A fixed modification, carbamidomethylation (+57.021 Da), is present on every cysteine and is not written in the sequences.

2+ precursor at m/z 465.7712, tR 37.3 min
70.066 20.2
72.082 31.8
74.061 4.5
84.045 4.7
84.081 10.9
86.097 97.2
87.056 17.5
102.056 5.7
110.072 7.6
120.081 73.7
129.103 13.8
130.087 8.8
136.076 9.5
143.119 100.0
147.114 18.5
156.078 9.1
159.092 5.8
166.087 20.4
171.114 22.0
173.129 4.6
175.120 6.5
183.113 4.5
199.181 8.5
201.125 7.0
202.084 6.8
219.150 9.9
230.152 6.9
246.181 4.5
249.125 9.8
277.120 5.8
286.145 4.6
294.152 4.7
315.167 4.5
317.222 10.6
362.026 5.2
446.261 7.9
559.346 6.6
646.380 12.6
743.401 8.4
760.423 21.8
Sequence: GLNSLEAVK
Reliability: 0.99
Monoisotopic mass: 929.5182 Da
Error: +10.4 ppm
Explained intensity: 67%
Specificity: one end was not made by the enzyme
Stretches of unproven order: G1-L2
Fragment assignments: 143.119 a2, 86.097 immonium L/I, 72.082 immonium V, 171.114 b2, 760.423 y7, 147.114 y1, 87.056 immonium N, 129.103 y1-H2O, 646.380 y6, 84.081 immonium K-NH3, 317.222 y3, 130.087 y1-NH3, 743.401 y7-NH3, 446.261 y4, 201.125 SL internal, 202.084 NS internal, 559.346 y5, 102.056 immonium E, 84.045 immonium E-H2O, 173.129 SL-CO internal, 315.167 LNS internal, 183.113 SL-H2O internal, 246.181 y2

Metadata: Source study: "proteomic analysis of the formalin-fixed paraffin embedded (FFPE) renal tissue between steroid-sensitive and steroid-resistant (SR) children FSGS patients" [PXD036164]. Source species: Homo sapiens. Recorded for this sample: material: kidney biopsy, formalin-fixed paraffin-embedded; clinical group: focal segmental glomerulosclerosis (children). The enzyme used for digestion was trypsin. Fragmentation was carried out by HCD, with Q Exactive HF as the instrument.